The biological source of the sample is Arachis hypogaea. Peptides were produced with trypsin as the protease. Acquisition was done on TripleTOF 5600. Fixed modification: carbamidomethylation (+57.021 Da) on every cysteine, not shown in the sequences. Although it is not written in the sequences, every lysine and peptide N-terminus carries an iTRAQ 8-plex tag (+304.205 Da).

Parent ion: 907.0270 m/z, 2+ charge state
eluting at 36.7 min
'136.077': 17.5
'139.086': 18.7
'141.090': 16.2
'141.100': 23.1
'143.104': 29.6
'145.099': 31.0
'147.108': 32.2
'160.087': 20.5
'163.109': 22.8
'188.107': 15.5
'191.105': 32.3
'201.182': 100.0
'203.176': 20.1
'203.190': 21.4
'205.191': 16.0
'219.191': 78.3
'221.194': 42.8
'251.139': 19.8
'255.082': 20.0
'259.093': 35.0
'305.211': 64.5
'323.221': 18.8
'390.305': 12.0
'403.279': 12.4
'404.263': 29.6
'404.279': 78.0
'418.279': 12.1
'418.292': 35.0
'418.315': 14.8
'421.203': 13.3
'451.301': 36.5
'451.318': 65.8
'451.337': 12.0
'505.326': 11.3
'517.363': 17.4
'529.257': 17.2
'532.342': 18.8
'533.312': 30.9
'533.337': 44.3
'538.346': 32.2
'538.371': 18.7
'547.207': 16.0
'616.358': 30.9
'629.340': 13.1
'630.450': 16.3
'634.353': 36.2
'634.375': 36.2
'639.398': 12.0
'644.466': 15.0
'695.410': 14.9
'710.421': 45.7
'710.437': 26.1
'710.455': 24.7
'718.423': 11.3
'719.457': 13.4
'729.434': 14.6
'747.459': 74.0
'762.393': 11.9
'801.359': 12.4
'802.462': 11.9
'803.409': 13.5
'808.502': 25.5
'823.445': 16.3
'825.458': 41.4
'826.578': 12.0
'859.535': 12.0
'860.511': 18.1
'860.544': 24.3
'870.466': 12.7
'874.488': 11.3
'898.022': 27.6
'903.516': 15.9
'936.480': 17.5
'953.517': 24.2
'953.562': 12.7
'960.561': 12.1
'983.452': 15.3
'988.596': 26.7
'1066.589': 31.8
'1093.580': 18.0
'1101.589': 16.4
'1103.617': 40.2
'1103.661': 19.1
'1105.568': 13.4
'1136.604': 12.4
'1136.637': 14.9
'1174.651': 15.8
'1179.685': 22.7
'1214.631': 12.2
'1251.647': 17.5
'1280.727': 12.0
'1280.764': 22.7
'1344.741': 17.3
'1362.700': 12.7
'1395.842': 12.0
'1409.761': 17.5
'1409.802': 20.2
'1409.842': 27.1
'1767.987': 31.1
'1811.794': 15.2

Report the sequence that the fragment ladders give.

Taking the precursor at m/z 907.0270 with its charge of 2+, we get a neutral mass of 1812.039 Da.

The y series goes from the C-terminus, and its starting value is water plus a proton (19.018):
y1 451.318: +432.300 = K(+304.21)
y2 538.346: +87.028 = S
y3 639.398: +101.052 = T
y4 710.437: +71.039 = A
y5 825.458: +115.021 = D
y6 953.517: +128.059 = Q
y7 1066.589: +113.072 = L/I
y8 1179.685: +113.096 = L/I
y9 1280.727: +101.042 = T
y10 1409.761: +129.034 = E
Last y ion to whole peptide (MH+): 403.29 = V with the terminal +304.21

b-ion ladder, read starting at the N-terminus, from a single proton (1.007):
b1 404.279: +403.272 = V with the terminal +304.21
b3 634.375: +230.096 = a mass that would fit E + T, or M + V
b4 747.459: +113.084 = L/I
b5 860.544: +113.085 = L/I
b6 988.596: +128.052 = Q
b7 1103.617: +115.021 = D
b8 1174.651: +71.034 = A
Difference between MH+ less water and the last b ion: 620.39 = an unread stretch

For the matched peptide, VETLLQDATSK, the calculated mass is 1812.045 Da. The ladders do not distinguish L from I.

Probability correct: 0.99
Ions assigned: 404.279 b1, 747.459 b4, 451.318 y1, 305.211 whole tag, 825.458 y5, 1103.617 b7, 634.375 b3, 538.346 y2, 1066.589 y7, 616.358 b3-H2O, 898.022 precursor-H2O++, 988.596 b6, 710.437 y4, 860.544 b5, 953.517 y6, 1179.685 y8, 936.480 y6-NH3, 1409.761 y10, 1344.741 b10-H2O, 1174.651 b8, 729.434 b4-H2O, 719.457 a4, 639.398 y3, 1280.727 y9, 505.326 a2